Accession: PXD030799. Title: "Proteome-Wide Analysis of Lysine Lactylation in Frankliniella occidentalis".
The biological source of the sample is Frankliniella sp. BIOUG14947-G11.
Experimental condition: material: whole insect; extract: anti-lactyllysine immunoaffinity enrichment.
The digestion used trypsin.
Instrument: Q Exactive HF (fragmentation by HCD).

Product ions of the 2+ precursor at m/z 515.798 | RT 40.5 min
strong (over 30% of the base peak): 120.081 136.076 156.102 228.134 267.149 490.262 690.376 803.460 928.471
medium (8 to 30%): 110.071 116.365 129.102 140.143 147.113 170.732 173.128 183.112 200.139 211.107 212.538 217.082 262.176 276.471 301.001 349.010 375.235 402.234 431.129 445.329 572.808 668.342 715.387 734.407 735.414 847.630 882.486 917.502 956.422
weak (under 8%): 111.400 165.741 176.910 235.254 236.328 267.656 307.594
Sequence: LNIK[+72.0211]DSIR (prob. 75%)
Observed mass: 1029.581 Da
Matched peaks:
- a2, 200.14
- b2-NH3, 211.11
- b2, 228.13
- y3, 375.24
- y6²⁺, 402.23
- y4, 490.26
- y5, 690.38
- y6, 803.46
- y7, 917.50